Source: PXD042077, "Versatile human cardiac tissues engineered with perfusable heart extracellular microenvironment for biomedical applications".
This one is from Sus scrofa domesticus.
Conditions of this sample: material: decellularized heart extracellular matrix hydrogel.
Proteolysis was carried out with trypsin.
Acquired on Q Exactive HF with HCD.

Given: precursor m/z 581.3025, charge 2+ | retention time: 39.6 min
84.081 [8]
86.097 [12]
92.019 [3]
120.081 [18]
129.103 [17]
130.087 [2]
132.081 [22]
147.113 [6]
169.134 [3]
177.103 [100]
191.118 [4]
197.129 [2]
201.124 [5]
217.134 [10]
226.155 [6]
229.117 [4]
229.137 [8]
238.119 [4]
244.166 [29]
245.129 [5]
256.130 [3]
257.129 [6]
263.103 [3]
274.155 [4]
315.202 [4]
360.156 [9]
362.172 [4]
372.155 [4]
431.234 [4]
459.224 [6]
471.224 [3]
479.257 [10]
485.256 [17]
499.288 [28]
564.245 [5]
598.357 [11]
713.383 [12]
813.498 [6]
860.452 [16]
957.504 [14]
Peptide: [Carbamidomethyl]-FPFDVPSAPK (confidence 85%); or anything else (confidence 15%)
Elemental formula: C56H80N12O15
Calculated monoisotopic mass: 1160.5866 Da
Bonds covered: 8 of 9
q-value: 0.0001
Observed mass: 1160.590 Da
What each peak is: imm(K-NH3) at 84.08, imm(F) at 120.08, y1-H2O at 129.10, y1-NH3 at 130.09, y1 at 147.11, internal VP-CO at 169.13, a1 at 177.10, internal VP at 197.13, internal PF-CO at 217.13, y2-H2O at 226.16, internal PSA-H2O at 238.12, y2 at 244.17, internal PF at 245.13, internal PSA at 256.13, internal FD at 263.10, a2 at 274.16, y3 at 315.20, internal PFD at 360.16, internal FDV at 362.17, internal PFDV at 459.22, y9^2 at 479.26, y5 at 499.29, b4 at 564.25, y6 at 598.36, y7 at 713.38, y8 at 860.45, y9 at 957.50